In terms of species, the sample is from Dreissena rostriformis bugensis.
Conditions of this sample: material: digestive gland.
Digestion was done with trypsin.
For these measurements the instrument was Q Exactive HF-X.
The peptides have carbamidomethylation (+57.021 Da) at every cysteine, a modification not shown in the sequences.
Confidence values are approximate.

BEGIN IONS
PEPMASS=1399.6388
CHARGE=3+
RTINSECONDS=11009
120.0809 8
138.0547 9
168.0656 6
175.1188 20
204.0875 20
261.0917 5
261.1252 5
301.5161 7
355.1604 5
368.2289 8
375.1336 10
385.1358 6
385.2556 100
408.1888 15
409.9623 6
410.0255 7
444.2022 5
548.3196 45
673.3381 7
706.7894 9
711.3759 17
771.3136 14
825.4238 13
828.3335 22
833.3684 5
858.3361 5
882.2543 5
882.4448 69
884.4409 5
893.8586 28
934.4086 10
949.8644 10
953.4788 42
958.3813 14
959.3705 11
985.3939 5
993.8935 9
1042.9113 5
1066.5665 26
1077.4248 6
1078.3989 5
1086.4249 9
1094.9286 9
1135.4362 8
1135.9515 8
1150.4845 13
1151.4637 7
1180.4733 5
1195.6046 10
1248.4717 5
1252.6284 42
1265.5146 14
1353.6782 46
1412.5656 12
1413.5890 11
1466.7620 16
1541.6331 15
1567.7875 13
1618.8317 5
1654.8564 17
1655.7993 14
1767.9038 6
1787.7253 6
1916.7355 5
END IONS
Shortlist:
1) YPFPPACTSEDFENMEADSVAALSTLTGELAGNYYPLR, probability 98%
Molecular formula: C186H274N44O63S2
Theoretical neutral mass: 4195.9031 Da
Bonds covered: 24 of 37
Order taken from the database: Y1-P2, P4-A6, S9-E10, N14-A22, P36-L37
Annotation:
y1 +R 175.1188
y3 +PL 385.2556
y4 +Y 548.3196
y5 +Y 711.3759
y6 +N 825.4238
y7 +G 882.4448
y8 +A 953.4788
y9 +L 1066.5665
y10 +E 1195.6046
y11 +G 1252.6284
y12 +T 1353.6782
y13 +L 1466.7620
y14 +T 1567.7875
y15 +S 1654.8564
y16 +L 1767.9038
b2 +YP 261.1252
b3 +F 408.1888
b6 +PPA 673.3381
b7 +C 833.3684
b8 +T 934.4086
b10 +SE 1150.4845
b11 +D 1265.5146
b12 +F 1412.5656
b13 +E 1541.6331
y3-NH3 368.2289
int(ME) 261.0917
int(ENM) 375.1336
immonium F 120.0809